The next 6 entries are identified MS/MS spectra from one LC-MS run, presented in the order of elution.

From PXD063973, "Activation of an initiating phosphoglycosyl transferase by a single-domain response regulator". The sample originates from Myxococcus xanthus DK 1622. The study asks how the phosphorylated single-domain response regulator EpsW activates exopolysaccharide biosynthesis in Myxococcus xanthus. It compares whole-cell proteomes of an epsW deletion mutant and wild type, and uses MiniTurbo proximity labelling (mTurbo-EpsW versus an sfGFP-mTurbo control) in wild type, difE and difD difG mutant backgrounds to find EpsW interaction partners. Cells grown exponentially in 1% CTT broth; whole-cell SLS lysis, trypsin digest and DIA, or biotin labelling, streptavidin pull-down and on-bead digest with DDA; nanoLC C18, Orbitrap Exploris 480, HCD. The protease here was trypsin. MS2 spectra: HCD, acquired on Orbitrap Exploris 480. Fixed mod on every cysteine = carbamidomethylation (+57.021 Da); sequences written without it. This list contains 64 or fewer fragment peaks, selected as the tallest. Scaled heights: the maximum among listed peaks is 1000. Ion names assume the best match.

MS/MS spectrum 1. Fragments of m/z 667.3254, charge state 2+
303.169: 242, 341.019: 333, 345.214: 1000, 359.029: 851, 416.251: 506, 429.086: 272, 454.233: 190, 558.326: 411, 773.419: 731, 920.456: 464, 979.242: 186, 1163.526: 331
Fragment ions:
345.214,y3
416.251,y4
558.326,y6
773.419,y8
920.456,y9
1163.526,y11
Rank 1: AVDQM(+15.99)SQAAAPTK (confidence 99%)

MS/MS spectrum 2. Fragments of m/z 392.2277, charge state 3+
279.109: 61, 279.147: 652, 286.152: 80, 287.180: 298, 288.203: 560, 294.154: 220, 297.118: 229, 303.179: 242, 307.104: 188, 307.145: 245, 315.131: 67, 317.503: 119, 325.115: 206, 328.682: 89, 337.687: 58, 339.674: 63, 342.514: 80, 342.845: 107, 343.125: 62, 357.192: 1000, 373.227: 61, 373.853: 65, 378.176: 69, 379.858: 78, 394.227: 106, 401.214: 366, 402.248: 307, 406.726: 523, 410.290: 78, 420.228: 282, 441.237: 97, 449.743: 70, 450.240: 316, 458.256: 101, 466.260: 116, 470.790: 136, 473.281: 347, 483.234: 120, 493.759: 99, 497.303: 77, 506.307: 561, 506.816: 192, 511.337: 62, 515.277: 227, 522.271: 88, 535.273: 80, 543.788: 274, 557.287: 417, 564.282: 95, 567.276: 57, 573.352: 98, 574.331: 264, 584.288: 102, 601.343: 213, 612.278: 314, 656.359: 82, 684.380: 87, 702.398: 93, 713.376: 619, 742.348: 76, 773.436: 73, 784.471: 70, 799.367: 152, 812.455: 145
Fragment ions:
286.152,y2-NH3
303.179,y2
402.248,y3
470.790,y8^2+
473.281,y4
497.303,y9-H2O^2+
506.307,y9^2+
573.352,a5
574.331,y5
601.343,b5
684.380,b6-H2O
702.398,b6
773.436,b7
784.471,y7
Rank 1: YARPITAVQR (confidence 99%)
Likely co-fragmented peptide: EGSSVGVHICK (3+), giving y2 307.145, y3 420.228, y4 557.287, y5 656.359, y6 713.376

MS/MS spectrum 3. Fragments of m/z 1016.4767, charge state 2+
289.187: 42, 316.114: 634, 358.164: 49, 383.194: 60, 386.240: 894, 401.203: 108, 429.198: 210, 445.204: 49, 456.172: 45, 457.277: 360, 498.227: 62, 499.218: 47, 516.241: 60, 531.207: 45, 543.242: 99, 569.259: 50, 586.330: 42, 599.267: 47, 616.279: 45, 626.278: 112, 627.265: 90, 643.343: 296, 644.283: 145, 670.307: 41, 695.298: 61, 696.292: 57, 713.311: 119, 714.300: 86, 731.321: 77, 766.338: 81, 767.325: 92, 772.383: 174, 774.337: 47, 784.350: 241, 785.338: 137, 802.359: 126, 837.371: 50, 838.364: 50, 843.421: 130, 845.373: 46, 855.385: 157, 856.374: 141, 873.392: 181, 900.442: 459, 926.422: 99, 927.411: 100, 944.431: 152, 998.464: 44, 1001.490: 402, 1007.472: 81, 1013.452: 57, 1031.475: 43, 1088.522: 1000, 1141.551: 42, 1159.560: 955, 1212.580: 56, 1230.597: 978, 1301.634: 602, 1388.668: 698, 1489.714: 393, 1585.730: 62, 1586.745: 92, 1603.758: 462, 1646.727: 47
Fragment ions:
289.187,y3
316.114,b3
358.164,internal-DEI
386.240,y4
401.203,a4
429.198,b4
457.277,y5
543.242,b5
626.278,b6-H2O
627.265,b6-NH3
643.343,y7
644.283,b6
713.311,b7-H2O
714.300,b7-NH3
731.321,b7
772.383,y8
784.350,b8-H2O
785.338,b8-NH3
802.359,b8
843.421,y9
855.385,b9-H2O
856.374,b9-NH3
873.392,b9
900.442,y10
926.422,b10-H2O
927.411,b10-NH3
944.431,b10
1001.490,y11
1007.472,precursor-H2O^2+
1013.452,b11-H2O
1088.522,y12
1141.551,y13-H2O
1159.560,y13
1212.580,y14-H2O
1230.597,y14
1301.634,y15
1388.668,y16
1489.714,y17
1603.758,y18
1646.727,b18
Rank 1: ADEINTSAAASTGAEGEAPAAK (confidence 99%)

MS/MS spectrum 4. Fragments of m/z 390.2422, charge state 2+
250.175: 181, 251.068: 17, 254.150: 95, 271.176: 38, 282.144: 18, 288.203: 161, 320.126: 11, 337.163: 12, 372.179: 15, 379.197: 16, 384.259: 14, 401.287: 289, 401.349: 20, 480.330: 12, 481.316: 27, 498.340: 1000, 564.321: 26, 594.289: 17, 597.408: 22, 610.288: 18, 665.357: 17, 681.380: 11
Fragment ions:
254.150,a3
271.176,y2-NH3
282.144,b3
288.203,y2
379.197,b4
384.259,y3-NH3
401.287,y3
480.330,y4-H2O
481.316,y4-NH3
498.340,y4
597.408,y5
Rank 1: (-17.03)-QAVPLLR (confidence 99%)

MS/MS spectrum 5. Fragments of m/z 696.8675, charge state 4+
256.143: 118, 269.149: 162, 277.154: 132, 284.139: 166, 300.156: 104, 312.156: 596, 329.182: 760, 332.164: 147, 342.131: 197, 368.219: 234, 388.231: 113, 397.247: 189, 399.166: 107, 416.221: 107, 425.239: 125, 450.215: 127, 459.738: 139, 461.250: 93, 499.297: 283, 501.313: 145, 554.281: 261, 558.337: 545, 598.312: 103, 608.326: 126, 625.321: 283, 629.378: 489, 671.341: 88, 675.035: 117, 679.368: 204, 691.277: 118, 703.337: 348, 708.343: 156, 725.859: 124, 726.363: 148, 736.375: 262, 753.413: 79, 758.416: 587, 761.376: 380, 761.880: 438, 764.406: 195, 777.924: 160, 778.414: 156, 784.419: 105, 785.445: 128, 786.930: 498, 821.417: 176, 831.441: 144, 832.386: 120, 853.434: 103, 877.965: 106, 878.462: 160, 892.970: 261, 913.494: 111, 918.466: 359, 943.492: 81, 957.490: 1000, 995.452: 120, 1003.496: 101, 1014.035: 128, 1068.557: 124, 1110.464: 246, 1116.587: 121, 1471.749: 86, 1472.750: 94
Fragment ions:
342.131,internal-PDE
388.231,y3
501.313,y4
558.337,y5
629.378,y6
758.416,y7
777.924,b16-H2O^2+
778.414,b16-NH3^2+
786.930,b16^2+
892.970,b18^2+
957.490,b19^2+
1014.035,b20^2+
Rank 1: AGEKNQGVIGLHPGTIPDEIEAGLNVR (confidence 90%)

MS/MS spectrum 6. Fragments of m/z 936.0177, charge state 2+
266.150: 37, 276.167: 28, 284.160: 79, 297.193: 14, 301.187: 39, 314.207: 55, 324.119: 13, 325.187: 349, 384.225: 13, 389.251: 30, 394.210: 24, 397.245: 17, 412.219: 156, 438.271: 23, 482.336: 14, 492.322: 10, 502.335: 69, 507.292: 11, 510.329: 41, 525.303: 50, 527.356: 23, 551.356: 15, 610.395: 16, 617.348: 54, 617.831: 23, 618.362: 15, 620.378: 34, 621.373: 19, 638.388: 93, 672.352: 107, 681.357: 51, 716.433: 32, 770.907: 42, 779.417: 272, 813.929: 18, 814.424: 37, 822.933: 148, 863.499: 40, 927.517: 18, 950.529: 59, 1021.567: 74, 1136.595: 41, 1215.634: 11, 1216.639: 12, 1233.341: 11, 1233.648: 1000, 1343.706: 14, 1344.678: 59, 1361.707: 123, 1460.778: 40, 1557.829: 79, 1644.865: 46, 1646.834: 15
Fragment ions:
266.150,internal-SPV-H2O
276.167,y2
284.160,internal-SPV
314.207,b3
325.187,internal-PVQ
389.251,y3
397.245,internal-LSPV
412.219,internal-SPVQ
482.336,a5
492.322,b5-H2O
502.335,y4
510.329,b5
610.395,a6
620.378,b6-H2O
638.388,b6
672.352,y12-H2O^2+
681.357,y12^2+
716.433,y6
770.907,y14-NH3^2+
779.417,y14^2+
813.929,y15-H2O^2+
814.424,y15-NH3^2+
822.933,y15^2+
863.499,y7
950.529,y8
1021.567,y9
1136.595,y10
1215.634,y11-H2O
1216.639,y11-H2O 13C
1233.648,y11
1343.706,y12-H2O
1344.678,y12-NH3
1361.707,y12
1460.778,y13
1557.829,y14
1644.865,y15
Rank 1: ILSPVQPDASFVDLLTR (confidence 99%)